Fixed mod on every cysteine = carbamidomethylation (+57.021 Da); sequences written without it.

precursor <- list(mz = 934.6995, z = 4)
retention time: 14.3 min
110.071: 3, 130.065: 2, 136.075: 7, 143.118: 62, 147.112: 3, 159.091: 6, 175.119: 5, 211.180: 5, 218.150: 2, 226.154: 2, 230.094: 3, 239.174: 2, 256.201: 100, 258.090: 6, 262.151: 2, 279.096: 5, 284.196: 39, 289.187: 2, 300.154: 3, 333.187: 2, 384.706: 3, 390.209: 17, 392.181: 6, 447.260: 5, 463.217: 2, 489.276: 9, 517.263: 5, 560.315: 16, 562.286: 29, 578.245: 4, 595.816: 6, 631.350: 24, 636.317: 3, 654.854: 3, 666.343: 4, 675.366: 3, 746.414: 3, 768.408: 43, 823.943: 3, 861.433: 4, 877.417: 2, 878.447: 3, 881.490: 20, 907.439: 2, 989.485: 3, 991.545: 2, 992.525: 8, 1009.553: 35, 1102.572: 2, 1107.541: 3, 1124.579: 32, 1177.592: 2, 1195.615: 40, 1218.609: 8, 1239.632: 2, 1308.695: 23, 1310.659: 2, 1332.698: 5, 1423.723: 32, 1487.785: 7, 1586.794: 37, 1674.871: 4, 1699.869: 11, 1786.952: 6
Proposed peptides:
1. KPDGSTEHVGPILVGWLPCLSSYDSYCSNQVAAK - 90%
Chemical formula: C164H251N43O53S2
Explained intensity: 7%
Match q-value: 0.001
Measured neutral mass: 3734.769 Da
Order not fixed by the main ion series: K1-P2, D3-I12, V14-G15, W16-L17, P18-Y26, C27-V31
Marked peaks:
110.07: Imm-H
136.08: Imm-Y
147.11: y(1)+
159.09: Imm-W
218.15: y(2)+
226.15: b(2)+
289.19: y(3)+
666.34: b(13)++
877.42: y(8)+
1218.61: b(12)+
1487.79: b(15)+
1786.95: b(17)+

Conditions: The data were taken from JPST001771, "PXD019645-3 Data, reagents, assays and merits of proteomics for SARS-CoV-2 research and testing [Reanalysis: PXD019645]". Conditions of this sample: material: cells. The protease used was trypsin. Instrument of acquisition: Orbitrap Fusion Lumos.